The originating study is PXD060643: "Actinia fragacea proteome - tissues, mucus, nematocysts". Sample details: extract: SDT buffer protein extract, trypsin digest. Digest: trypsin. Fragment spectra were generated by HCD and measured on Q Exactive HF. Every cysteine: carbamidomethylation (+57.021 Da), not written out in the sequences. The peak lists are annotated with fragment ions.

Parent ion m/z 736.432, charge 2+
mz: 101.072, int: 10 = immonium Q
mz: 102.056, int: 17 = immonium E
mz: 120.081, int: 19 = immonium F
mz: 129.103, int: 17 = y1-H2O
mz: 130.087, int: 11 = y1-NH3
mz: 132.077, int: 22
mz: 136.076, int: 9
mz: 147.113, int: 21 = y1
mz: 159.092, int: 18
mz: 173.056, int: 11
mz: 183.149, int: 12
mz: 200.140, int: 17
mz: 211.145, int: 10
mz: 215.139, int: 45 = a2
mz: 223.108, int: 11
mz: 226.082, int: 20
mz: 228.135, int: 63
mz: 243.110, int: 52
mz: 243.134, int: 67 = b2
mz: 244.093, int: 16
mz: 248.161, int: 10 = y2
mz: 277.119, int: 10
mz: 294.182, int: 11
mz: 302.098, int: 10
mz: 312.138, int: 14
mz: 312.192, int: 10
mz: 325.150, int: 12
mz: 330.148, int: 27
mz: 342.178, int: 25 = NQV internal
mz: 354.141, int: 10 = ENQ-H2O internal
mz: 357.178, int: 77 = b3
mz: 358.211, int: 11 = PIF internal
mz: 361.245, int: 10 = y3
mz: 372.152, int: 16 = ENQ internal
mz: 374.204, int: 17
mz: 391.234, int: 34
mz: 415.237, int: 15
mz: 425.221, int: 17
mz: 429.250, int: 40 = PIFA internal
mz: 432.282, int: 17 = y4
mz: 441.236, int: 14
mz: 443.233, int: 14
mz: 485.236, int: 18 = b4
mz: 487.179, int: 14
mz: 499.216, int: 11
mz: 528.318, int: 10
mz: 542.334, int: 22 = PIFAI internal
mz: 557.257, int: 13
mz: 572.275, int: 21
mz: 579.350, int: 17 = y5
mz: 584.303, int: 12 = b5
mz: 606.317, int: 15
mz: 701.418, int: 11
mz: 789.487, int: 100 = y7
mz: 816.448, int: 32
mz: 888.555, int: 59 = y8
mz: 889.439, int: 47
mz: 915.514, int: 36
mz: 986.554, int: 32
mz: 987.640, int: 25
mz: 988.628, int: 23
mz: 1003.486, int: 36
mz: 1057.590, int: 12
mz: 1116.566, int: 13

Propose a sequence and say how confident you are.
LENQVVPIFAITK
Match confidence: near certain
Other candidates: none

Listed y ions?
y1, y2, y3, y4, y5, y7 and y8.

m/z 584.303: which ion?
m/z 584.303 is b5: the first 5 residues (LENQV), charge 1+.

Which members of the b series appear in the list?
b2, b3, b4 and b5.

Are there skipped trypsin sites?
Zero missed sites.